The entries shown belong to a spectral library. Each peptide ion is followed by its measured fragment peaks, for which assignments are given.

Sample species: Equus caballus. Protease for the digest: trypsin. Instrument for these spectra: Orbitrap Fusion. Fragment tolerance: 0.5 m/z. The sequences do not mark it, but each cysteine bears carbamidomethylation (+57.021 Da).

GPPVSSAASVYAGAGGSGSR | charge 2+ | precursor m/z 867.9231
882.43=100 = y10
1068.48=55 = y12
835.40=53 = b10-H2O
1139.56=52 = y13
648.30=49 = y8
1069.65=43 = y12+i
849.67=42
803.44=36
883.39=35 = y10+i
719.40=34 = y9
850.49=34
859.09=32 = parent-H2O^2
981.49=25 = y11
853.52=25 = b10
1087.49=25 = b12
649.44=24 = y8+i
1297.69=23 = y15
667.40=22 = b8
1016.66=20 = b11
1384.79=20 = y16
1210.58=18 = y14
754.35=18 = b9
520.27=17 = y6
842.30=16
596.34=16 = b7
791.13=14 = y18^2
832.12=14
1215.65=14 = b14
1580.83=13 = y18
984.06=13
1140.51=13 = y13+i
825.55=12
591.23=12 = y7
721.40=11
817.61=11
758.61=11
836.40=11 = b10-H2O+i
843.34=11
814.15=10
787.47=10
815.24=10
668.28=10 = b8+i
720.34=10 = y9+i
1197.61=10 = b14-H2O
560.29=9
801.47=9
736.40=9 = b9-H2O
998.50=8 = b11-H2O
1385.85=8 = y16+i
802.50=8
1070.62=8
858.03=8
797.45=8
859.77=8
794.21=8
1008.65=8
1082.75=8
438.30=8 = b5
854.55=7 = b10+i
851.49=7
544.73=7
1298.69=7 = y15+i
521.34=7 = y6+i
976.29=7
Probability: 99%